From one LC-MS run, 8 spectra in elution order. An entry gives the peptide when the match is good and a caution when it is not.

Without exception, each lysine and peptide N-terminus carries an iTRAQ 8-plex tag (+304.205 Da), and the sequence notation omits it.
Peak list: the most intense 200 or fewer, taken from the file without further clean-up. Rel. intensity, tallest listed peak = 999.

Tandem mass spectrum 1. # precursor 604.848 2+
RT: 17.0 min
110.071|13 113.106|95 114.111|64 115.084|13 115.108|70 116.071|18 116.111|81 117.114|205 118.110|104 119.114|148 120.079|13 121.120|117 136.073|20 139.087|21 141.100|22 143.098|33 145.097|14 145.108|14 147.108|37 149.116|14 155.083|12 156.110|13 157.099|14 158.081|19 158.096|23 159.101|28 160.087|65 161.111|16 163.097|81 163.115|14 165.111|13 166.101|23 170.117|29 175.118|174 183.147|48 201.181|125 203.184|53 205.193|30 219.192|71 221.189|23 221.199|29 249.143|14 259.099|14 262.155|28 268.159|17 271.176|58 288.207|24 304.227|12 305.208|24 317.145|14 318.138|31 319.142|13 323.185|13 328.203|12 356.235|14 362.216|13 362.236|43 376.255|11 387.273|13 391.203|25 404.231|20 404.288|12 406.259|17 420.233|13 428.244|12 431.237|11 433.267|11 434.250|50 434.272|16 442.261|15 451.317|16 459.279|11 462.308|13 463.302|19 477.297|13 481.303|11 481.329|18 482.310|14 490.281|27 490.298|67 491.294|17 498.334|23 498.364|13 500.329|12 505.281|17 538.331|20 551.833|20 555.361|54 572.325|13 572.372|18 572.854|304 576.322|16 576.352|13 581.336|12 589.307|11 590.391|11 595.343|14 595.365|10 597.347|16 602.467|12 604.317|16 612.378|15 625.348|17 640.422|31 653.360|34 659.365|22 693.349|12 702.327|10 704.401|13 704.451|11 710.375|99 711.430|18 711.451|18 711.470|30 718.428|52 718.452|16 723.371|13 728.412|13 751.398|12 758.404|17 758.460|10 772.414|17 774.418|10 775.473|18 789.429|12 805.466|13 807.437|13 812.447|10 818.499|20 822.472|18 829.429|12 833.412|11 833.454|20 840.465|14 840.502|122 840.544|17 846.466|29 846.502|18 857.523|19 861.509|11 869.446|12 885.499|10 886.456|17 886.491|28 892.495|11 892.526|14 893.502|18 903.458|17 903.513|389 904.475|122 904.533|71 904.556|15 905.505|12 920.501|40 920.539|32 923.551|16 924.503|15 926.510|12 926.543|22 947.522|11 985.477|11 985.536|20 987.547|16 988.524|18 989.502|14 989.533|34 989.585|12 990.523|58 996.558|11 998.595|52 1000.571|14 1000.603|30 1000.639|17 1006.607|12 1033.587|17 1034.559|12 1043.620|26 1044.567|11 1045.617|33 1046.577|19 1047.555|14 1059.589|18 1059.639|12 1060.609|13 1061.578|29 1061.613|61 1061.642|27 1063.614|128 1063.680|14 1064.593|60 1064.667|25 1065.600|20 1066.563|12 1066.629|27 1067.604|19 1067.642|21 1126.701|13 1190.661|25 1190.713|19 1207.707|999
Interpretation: EAAM(+15.99)VVLR, 50% / something unlisted, 50%
Fragment annotation: reporter 113.106; reporter 114.111; reporter 115.108; reporter 116.111; reporter 117.114; reporter 118.110; reporter 119.114; reporter 121.120; y1 175.118; y2-NH3 271.176; y2 288.207; y3 387.273; a1 406.259; b1 434.250; a2 477.297; precursor-CH4SO++ 572.854; b3 576.322; b4-CH4SO 659.365; y6 704.401; y7-CH4SO 711.451; b4 723.371

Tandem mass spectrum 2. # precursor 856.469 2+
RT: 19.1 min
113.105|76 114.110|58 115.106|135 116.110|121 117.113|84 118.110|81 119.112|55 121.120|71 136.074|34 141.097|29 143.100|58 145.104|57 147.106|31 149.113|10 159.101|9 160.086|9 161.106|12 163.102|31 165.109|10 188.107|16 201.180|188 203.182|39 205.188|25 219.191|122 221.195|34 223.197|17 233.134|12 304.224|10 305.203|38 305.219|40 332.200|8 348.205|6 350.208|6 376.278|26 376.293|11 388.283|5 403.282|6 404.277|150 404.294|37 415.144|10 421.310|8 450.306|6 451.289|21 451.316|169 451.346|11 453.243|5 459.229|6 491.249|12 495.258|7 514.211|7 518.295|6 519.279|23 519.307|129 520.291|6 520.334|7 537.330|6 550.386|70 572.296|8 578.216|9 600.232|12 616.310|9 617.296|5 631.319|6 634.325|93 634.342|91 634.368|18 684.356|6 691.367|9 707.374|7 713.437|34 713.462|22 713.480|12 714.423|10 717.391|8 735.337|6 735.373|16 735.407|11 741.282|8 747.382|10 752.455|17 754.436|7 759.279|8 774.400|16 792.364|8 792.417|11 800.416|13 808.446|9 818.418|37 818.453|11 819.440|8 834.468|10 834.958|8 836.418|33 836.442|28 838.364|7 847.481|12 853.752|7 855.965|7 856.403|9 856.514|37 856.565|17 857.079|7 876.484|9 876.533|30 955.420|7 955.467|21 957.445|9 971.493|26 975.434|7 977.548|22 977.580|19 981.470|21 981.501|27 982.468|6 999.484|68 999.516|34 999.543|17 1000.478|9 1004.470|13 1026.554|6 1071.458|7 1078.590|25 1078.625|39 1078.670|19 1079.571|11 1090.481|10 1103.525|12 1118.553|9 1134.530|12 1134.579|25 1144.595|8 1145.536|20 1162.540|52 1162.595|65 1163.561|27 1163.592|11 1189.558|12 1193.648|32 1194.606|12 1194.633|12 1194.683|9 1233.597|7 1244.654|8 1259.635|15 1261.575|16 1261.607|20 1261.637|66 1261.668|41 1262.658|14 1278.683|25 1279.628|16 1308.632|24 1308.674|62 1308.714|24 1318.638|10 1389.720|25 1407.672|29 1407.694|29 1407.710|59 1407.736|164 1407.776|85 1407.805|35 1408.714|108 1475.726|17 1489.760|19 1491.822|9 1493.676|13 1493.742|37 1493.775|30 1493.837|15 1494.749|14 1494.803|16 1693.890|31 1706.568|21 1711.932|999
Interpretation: VDDTTYYVK, 99%
Fragment annotation: reporter 113.105; reporter 114.110; reporter 115.106; reporter 116.110; reporter 117.113; reporter 118.110; reporter 119.112; reporter 121.120; immonium Y 136.074; a1 376.293; b1 404.277; y1 451.316; b2 519.307; y2 550.386; b3 634.342; y3 713.462; b4 735.373; b5-H2O 818.418; b5 836.442; precursor-H2O++ 847.481; a6 971.493; y5 977.548; b6-H2O 981.470; b6-H2O isotope 982.468; b6 999.484; b6 isotope 1000.478; y6 1078.625; b7 1162.540; y7 1193.648; b8 1261.637; y8 1308.674; precursor 1711.932

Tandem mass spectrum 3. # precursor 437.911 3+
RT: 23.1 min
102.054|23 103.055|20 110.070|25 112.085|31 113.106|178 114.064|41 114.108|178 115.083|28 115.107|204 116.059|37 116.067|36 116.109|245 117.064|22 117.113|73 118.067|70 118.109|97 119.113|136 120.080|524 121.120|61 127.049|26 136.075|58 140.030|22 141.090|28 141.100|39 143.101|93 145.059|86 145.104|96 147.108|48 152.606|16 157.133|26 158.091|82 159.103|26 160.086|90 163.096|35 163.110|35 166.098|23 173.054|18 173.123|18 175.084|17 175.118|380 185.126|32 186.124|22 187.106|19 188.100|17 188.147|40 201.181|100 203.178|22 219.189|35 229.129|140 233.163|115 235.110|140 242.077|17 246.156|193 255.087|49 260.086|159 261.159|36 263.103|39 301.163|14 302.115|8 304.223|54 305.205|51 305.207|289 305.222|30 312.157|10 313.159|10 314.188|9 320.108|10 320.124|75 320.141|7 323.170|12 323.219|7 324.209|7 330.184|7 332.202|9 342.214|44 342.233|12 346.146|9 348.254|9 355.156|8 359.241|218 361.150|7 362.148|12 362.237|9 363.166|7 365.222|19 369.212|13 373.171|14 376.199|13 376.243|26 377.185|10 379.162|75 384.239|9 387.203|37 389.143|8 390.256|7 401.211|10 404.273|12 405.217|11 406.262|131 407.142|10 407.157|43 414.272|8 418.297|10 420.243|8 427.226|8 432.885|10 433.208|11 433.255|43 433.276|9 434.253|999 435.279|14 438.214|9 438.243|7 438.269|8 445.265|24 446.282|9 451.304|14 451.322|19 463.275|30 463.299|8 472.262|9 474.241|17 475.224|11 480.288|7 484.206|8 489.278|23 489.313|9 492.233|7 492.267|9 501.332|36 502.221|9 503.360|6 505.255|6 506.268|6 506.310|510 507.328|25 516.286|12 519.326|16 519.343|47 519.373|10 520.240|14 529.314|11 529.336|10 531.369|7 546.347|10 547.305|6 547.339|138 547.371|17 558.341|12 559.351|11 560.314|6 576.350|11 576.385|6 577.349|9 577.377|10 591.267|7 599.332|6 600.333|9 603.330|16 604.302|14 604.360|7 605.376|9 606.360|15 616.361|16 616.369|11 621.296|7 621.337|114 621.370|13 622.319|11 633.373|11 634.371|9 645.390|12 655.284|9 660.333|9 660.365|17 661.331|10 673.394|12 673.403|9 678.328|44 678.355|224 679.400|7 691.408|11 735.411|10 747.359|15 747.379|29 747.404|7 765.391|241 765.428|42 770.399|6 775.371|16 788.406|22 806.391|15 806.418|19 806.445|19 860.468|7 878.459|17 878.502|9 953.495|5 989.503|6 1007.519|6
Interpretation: ELSGDFIAR, 99%
Fragment annotation: immonium E 102.054; reporter 113.106; reporter 114.108; reporter 115.107; reporter 116.109; internal SG-CO 117.064; reporter 117.113; reporter 118.109; reporter 119.113; reporter 121.120; internal SG-H2O 127.049; internal SG 145.059; y1-NH3 158.091; internal GD 173.054; y1 175.118; y2-NH3 229.129; internal FI-CO 233.163; internal SGD-H2O 242.077; y2 246.156; internal SGD 260.086; internal FI 261.159; internal DF 263.103; internal GDF 320.124; y3-NH3 342.214; y3 359.241; internal LSGD 373.171; a1 406.262; internal SGDF 407.157; internal GDFI 433.208; b1 434.253; y4-NH3 489.278; y4 506.310; a2 519.343; b2-H2O 529.336; b2 547.339; y5-H2O 603.330; y5-NH3 604.302; b3-H2O 616.361; y5 621.337; y6-H2O 660.333; y6-NH3 661.331; b4-H2O 673.394; y6 678.355; y7-H2O 747.379; y7 765.391; b5-H2O 788.406; b5 806.418; y8-H2O 860.468; y8 878.459; b6 953.495

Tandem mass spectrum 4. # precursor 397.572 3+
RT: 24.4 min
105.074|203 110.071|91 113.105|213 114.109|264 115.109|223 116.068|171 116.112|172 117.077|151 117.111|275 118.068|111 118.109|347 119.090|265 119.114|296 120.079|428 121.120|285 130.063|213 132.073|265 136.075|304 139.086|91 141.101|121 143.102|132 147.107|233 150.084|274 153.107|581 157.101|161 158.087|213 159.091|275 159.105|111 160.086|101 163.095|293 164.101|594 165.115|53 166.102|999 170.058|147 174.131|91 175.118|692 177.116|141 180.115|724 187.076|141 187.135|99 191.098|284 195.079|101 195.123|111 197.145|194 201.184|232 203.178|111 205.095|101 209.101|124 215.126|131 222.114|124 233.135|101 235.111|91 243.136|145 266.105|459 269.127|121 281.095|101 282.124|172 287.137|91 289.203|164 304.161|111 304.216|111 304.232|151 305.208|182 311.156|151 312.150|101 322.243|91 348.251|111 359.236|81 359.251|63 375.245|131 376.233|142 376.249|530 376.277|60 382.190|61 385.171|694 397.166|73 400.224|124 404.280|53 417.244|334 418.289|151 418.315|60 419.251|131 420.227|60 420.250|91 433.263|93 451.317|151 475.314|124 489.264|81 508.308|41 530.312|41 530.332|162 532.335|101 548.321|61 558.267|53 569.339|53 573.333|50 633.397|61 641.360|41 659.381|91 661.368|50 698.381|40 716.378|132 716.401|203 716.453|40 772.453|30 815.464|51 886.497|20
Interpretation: AVGEILER, 99%
Fragment annotation: reporter 113.105; reporter 114.109; reporter 115.109; reporter 116.112; reporter 117.111; reporter 118.109; reporter 119.114; reporter 121.120; y1 175.118; y2-NH3 287.137; y2 304.161; a1 348.251; b1 376.249; y3-NH3 400.224; y3 417.244; b2 475.314; y4 530.332; b3 532.335; y5-H2O 641.360; y5 659.381; b4 661.368; y6-H2O 698.381; y6 716.401; y7 815.464

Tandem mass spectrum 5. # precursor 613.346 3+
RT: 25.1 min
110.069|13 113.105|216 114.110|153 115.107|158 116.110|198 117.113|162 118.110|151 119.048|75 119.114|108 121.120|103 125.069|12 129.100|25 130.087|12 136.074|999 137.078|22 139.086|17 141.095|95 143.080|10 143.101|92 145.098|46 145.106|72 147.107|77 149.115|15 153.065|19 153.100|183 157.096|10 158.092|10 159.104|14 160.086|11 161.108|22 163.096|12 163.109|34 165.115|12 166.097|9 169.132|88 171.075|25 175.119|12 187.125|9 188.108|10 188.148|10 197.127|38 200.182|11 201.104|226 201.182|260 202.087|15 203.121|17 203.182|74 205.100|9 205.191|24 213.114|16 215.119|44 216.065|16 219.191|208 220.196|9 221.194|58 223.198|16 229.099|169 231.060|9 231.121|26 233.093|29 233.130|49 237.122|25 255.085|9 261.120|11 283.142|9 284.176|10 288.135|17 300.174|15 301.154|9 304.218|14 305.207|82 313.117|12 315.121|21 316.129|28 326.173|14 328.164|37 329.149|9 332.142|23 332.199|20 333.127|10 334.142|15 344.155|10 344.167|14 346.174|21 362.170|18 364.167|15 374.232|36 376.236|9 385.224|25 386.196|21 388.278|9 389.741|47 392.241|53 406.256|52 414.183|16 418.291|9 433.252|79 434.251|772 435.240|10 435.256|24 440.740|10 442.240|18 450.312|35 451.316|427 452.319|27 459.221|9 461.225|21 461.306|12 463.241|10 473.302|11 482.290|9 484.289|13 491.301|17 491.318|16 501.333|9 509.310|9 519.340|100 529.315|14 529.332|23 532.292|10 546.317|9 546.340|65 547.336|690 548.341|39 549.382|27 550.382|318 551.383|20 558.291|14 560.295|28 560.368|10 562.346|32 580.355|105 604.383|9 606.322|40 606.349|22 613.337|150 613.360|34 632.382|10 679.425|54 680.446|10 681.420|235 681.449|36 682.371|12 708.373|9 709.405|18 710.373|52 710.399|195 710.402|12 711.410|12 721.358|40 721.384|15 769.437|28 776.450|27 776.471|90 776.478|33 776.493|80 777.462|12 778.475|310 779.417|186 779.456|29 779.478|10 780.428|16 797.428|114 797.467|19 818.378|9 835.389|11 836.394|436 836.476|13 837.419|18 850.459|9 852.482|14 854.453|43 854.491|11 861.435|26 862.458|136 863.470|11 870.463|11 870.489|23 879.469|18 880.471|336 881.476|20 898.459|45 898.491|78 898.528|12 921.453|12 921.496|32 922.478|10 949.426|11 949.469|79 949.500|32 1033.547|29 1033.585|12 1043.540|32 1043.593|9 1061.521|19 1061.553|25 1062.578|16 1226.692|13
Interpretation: SVDDDILPVEK, 90%
Fragment annotation: reporter 113.105; reporter 114.110; reporter 115.107; reporter 116.110; reporter 117.113; reporter 118.110; reporter 119.114; reporter 121.120; b1 392.241; y1 451.316; y1 isotope 452.319; b2-H2O 473.302; b2 491.318; y2-H2O 562.346; y2 580.355; b3 606.349; y3 679.425; b4 721.358; y4 776.478; b5-H2O 818.378; b5 836.394; b6 949.469

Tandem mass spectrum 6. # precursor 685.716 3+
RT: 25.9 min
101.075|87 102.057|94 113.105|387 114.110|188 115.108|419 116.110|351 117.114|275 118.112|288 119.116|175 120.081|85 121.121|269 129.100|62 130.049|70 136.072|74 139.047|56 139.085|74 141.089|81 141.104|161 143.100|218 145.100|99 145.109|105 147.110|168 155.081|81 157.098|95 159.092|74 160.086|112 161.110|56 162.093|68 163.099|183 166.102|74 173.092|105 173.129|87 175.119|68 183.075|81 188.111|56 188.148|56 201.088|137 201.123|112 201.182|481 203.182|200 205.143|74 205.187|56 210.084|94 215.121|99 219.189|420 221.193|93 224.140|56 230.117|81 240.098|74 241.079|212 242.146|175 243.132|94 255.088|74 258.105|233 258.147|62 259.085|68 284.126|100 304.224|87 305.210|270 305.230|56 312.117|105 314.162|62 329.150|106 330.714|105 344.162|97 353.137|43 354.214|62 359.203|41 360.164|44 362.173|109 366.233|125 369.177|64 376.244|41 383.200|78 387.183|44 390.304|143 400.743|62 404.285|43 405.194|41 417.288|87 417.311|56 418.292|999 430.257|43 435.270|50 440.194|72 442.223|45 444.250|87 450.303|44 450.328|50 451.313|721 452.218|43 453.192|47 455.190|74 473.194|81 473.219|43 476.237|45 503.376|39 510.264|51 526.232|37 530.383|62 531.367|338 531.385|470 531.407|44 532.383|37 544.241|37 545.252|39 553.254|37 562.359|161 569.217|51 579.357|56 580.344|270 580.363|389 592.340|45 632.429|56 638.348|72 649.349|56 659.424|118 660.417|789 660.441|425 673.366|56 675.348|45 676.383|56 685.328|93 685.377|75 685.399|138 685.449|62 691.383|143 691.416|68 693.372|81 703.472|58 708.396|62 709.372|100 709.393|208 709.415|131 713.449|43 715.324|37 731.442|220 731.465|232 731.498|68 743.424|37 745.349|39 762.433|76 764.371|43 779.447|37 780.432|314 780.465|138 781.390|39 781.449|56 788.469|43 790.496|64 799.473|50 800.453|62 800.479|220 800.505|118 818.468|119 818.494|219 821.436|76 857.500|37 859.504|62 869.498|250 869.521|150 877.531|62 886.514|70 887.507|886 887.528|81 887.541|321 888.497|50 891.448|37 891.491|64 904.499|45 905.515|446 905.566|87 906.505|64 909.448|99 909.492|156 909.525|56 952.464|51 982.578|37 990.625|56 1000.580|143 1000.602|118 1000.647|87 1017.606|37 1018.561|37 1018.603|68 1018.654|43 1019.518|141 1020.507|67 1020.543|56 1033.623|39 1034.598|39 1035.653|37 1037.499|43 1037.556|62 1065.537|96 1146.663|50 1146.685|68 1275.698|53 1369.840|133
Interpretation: IIEASSLQEAEEK, 99%
Fragment annotation: reporter 113.105; reporter 114.110; reporter 115.108; reporter 116.110; reporter 117.114; reporter 118.112; reporter 119.116; reporter 121.121; intact tag 305.210; a1 390.304; b1 418.292; internal LQEA 442.223; y1 451.313; a2 503.376; y6-H2O++ 510.264; b2 531.385; b2 isotope 532.383; y2-H2O 562.359; y2 580.363; a3 632.429; b3 660.417; y3-H2O 691.383; y3 709.393; b4-H2O 713.449; b4 731.465; y4-H2O 762.433; y4 780.432; a5 790.496; b5-H2O 800.479; b5 818.494; b6-H2O 887.507; y5-H2O 891.448; b6 905.515; y5 909.492; b7-H2O 1000.602; b7 1018.603; y6-H2O 1019.518; y6-NH3 1020.507; b8 1146.663; b9 1275.698

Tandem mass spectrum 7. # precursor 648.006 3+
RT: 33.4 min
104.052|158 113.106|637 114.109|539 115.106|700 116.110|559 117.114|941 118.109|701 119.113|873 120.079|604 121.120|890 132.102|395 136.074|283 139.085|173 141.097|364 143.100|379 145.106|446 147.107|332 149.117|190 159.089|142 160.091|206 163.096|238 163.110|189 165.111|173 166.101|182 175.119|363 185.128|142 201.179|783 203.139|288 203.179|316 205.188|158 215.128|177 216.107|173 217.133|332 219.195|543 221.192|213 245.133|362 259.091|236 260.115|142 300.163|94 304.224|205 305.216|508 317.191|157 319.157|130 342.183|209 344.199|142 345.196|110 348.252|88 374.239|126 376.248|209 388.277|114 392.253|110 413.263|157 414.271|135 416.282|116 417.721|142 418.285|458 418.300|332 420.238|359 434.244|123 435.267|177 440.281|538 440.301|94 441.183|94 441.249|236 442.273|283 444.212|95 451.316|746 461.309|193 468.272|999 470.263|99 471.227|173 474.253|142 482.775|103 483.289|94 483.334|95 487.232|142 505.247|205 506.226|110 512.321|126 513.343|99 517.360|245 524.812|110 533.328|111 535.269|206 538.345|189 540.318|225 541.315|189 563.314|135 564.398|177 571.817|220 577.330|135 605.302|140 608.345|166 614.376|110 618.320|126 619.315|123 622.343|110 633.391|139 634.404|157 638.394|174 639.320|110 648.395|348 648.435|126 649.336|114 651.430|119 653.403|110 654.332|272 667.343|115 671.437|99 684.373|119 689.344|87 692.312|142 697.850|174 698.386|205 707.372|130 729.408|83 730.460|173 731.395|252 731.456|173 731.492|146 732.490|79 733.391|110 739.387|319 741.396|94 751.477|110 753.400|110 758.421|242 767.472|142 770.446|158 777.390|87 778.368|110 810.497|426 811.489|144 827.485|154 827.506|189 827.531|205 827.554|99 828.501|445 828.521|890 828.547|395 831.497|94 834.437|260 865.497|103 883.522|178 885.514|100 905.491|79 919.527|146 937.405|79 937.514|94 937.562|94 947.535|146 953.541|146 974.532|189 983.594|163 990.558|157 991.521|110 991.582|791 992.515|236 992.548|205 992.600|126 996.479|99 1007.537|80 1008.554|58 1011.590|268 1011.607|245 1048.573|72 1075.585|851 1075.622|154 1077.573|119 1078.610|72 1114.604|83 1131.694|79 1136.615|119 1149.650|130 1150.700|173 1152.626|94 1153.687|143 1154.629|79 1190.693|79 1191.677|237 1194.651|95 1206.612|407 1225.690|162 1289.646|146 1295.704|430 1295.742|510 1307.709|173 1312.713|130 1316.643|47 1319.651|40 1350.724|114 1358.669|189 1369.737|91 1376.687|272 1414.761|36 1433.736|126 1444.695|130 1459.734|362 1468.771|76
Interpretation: RM(+15.99)PEIQMTSTMIAI, 90%
Fragment annotation: immonium M 104.052; reporter 113.106; reporter 114.109; reporter 115.106; reporter 116.110; reporter 117.114; reporter 118.109; reporter 119.113; reporter 121.120; y1 132.102; y2-H2O 185.128; y2 203.139; b3-H2O++ 344.199; b4++ 417.721; b1 461.309; b2 608.345; b8++ 654.332; b9-NH3++ 689.344; b9++ 697.850; b10-H2O++ 739.387; b4-CH4SO 770.446; b4 834.437; b5-CH4SO 883.522; a5 919.527; b5 947.535; b6 1075.585; b7 1206.612; b8-H2O 1289.646; y12-H2O 1316.643; b9-H2O 1376.687

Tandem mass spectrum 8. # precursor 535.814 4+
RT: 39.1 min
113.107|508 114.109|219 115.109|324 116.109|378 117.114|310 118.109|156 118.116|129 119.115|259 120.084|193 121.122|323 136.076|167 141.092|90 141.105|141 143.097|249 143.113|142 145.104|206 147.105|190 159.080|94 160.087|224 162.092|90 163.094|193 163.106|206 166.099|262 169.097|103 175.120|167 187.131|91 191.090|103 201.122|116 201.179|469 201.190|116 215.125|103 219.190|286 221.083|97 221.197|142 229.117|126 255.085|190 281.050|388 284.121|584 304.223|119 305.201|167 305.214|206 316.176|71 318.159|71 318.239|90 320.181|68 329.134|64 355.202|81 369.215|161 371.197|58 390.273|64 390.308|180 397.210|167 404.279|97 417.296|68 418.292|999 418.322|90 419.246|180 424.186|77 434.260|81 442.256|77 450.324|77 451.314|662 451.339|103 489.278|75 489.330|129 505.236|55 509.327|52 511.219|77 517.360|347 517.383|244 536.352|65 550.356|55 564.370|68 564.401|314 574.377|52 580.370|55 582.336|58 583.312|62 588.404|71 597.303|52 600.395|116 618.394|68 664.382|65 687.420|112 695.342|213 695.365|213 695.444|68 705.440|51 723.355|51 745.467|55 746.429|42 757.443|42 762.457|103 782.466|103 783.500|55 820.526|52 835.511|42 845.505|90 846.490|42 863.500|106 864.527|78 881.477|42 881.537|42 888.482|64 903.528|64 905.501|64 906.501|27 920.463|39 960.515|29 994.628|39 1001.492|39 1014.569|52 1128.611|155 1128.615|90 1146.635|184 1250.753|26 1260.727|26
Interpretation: IVTSGTPADIVSMIK, 99%
Fragment annotation: reporter 113.107; reporter 114.109; reporter 115.109; reporter 116.109; reporter 117.114; reporter 118.109; reporter 118.116; reporter 119.115; reporter 121.122; internal PAD 284.121; b1 418.292; y1 451.314; b2 517.360; y2 564.401; y8-NH3++ 582.336; b3-H2O 600.395; b4-H2O 687.420; y3 695.444; b4 705.440; b5 762.457; y4 782.466; a6 835.511; b6-H2O 845.505; b6 863.500; y5 881.537; y6 994.628; b9-H2O 1128.615; b9 1146.635; y9-NH3 1260.727

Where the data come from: Sample organism: Thermococcus eurythermalis. Quantitative proteomics of the hyperthermophilic, piezophilic archaeon Thermococcus eurythermalis A501 under extreme stresses, here high hydrostatic pressure. Cells grown at 40 MPa (at 85°C and 95°C) were compared with the optimal condition (85°C, pH 7, 2.3% NaCl, 10 MPa), using quadruplicate cultures and 8-plex iTRAQ labelling. Sample details: strain: A501; material: cells; medium: Thermococcales rich medium; genome: CP008887-CP008888. Proteolysis was carried out with trypsin. Instrument: TripleTOF 5600.